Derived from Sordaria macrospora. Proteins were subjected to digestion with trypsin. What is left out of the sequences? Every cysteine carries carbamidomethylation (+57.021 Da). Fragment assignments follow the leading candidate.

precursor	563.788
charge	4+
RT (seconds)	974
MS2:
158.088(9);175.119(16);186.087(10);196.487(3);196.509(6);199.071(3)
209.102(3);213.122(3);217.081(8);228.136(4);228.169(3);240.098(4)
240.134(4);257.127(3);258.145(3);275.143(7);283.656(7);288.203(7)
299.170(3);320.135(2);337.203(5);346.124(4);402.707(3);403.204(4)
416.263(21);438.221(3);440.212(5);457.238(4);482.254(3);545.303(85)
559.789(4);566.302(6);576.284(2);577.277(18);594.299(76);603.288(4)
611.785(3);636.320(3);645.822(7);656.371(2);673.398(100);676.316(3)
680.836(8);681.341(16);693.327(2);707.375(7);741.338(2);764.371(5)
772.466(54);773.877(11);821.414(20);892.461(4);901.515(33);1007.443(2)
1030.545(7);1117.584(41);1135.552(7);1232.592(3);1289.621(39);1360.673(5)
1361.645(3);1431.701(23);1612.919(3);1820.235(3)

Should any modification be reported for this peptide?
No modifications to list.

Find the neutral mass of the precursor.
Evaluating 4 × (m/z − 1.00728) gives 2251.123 Da.

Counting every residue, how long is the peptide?
Residues: 20.

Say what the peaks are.
y1+: 175.119
int(NA): 186.087
int(SE-H2O): 199.071
int(AH): 209.102
int(SE): 217.081
int(LN): 228.136
int(VK): 228.169
b2-H2O+: 240.134
b2+: 258.145
y2+: 288.203
int(LNA): 299.170
y5++: 337.203
int(SEE): 346.124
b7-NH3++: 402.707
y3+: 416.263
b8-NH3++: 438.221
b4-NH3+: 440.212
b4+: 457.238
b9++: 482.254
y4+: 545.303
a5+: 566.302
b5-H2O+: 576.284
b5-NH3+: 577.277
b5+: 594.299
b12-NH3++: 603.288
b12++: 611.785
y11-H2O++: 636.320
y5-NH3+: 656.371
y5+: 673.398
b13++: 676.316
y12++: 680.836
b6+: 707.375
y14-H2O++: 764.371
y6+: 772.466
b7+: 821.414
b8+: 892.461
y7+: 901.515
y8+: 1030.545
y9+: 1117.584
b11+: 1135.552
y10+: 1232.592
y11+: 1289.621
y12+: 1360.673
y13+: 1431.701

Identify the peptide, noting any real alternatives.
KEQAHLNAAGDSEEVKEQLR
Match confidence: 99%